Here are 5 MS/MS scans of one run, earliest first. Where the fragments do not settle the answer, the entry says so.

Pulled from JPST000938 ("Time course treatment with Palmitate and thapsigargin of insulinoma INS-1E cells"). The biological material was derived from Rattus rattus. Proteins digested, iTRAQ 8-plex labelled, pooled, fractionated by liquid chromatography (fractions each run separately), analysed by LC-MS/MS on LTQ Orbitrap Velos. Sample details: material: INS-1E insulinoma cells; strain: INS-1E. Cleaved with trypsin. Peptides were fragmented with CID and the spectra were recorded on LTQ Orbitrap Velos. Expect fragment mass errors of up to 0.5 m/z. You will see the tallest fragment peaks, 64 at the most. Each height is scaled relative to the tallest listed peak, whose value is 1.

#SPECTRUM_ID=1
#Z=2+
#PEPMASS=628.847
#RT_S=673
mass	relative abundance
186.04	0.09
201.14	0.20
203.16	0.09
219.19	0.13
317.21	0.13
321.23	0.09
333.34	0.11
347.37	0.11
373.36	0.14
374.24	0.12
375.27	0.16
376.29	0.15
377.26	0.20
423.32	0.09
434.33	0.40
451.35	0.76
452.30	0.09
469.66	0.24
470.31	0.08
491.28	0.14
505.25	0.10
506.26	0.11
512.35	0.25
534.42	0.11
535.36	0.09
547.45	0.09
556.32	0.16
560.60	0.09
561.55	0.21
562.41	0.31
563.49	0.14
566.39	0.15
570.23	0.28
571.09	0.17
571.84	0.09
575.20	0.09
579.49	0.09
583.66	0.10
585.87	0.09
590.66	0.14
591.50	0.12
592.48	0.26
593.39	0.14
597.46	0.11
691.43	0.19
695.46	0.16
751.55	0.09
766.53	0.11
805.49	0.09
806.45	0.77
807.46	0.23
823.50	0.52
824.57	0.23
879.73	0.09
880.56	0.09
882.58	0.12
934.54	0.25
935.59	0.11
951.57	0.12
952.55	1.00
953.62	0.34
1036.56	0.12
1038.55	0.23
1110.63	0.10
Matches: {"[+304.2054]-AGLM[+15.9949]LTMSL": "25%", "anything else": "75%"}
Annotation: 219.19 y2; 451.35 y4; 806.45 b5; 1038.55 b7; 201.14 y2-18; 452.30 y4 isotope; 807.46 b5 isotope

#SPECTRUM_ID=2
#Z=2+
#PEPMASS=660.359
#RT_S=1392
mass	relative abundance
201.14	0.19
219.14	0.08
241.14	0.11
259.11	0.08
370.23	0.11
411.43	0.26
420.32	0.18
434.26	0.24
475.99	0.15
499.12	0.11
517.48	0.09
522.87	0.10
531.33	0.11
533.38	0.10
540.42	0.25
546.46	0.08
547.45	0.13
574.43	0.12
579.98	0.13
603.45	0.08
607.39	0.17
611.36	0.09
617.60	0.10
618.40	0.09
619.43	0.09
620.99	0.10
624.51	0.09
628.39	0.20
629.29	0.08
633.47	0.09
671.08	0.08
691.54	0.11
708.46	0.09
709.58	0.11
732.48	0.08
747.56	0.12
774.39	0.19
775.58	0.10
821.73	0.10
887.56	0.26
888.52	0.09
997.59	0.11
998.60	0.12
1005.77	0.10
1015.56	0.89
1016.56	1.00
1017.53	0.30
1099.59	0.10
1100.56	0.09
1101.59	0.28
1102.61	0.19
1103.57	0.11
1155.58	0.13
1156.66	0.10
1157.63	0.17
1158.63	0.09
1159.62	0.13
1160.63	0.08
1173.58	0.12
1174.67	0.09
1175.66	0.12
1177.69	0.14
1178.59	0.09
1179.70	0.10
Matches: not identified

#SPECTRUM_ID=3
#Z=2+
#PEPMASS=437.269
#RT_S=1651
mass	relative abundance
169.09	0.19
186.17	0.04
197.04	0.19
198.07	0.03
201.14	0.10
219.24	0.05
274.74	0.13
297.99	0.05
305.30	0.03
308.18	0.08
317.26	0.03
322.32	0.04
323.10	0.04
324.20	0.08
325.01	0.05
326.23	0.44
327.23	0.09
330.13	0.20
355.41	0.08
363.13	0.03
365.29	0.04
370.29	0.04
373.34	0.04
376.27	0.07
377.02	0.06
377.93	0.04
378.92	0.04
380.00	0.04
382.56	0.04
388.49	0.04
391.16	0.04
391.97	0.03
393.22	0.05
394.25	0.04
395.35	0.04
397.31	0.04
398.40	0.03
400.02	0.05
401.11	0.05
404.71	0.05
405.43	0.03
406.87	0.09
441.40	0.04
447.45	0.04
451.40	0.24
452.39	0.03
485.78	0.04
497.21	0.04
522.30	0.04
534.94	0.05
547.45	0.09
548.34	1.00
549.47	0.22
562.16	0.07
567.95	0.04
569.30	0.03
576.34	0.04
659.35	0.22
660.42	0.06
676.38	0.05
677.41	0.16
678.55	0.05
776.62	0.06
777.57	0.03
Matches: not identified

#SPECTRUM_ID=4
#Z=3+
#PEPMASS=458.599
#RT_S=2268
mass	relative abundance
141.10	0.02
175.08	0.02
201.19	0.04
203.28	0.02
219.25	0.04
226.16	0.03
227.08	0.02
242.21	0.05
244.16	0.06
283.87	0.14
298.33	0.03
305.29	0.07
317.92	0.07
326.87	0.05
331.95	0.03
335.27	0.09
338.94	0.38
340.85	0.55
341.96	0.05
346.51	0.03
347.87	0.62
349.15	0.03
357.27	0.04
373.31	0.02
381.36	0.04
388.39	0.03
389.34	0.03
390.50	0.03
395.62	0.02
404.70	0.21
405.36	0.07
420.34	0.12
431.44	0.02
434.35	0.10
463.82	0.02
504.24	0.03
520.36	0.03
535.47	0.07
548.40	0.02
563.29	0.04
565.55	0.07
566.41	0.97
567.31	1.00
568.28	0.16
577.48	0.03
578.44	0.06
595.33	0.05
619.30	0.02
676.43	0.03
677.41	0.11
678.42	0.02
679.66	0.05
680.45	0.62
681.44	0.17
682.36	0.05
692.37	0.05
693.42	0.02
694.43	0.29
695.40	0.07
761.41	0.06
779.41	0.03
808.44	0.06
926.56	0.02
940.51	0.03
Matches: no confident match

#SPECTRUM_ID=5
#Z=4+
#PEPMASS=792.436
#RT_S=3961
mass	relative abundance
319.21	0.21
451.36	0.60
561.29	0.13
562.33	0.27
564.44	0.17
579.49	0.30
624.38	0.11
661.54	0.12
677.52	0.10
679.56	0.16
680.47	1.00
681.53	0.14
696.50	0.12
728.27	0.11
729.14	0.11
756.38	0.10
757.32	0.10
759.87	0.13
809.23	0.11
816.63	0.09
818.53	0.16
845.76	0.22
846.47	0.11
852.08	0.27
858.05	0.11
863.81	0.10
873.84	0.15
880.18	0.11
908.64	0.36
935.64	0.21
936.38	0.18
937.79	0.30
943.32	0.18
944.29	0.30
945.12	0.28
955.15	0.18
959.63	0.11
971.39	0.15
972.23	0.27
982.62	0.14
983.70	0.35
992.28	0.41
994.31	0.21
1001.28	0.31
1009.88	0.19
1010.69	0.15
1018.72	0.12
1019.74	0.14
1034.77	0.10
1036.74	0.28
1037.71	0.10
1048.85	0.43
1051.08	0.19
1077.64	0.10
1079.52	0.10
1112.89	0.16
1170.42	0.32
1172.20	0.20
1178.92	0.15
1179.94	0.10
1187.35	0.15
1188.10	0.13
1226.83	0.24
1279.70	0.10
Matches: no reliable match